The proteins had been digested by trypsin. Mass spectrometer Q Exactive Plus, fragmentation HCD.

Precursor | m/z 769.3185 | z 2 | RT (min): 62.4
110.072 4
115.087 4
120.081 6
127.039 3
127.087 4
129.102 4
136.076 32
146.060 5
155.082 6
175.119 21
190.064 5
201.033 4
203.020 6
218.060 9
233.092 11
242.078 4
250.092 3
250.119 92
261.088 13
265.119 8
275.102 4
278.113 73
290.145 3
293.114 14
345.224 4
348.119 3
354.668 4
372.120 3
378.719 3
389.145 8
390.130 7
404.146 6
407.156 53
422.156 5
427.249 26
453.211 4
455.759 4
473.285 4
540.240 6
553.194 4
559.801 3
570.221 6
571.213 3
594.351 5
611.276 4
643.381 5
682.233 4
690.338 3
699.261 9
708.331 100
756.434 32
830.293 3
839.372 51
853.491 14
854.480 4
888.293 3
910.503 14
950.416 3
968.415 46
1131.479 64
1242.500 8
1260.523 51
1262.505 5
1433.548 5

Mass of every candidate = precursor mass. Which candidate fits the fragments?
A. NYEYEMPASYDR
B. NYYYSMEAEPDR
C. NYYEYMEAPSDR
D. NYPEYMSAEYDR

A, NYEYEMPASYDR. The b and y ion matches total 16 for A, 4 for B, 6 for C and 5 for D.

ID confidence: near certain
Peak assignments: Y immonium (136.076), y1+ (175.119), a2+ (250.119), b2-NH3+ (261.088), int(YE-CO) (265.119), int(YE-H2O) (275.102), b2+ (278.113), y2+ (290.145), int(YE) (293.114), y6++ (354.668), b3-H2O+ (389.145), b3-NH3+ (390.130), int(EYE-H2O) (404.146), b3+ (407.156), int(EYE) (422.156), y3+ (453.211), y4+ (540.240), b4-NH3+ (553.194), b4+ (570.221), y5+ (611.276), b5-NH3+ (682.233), b5+ (699.261), y6+ (708.331), b6+ (830.293), y7+ (839.372), y8+ (968.415), y9+ (1131.479), y10-H2O+ (1242.500), y10+ (1260.523)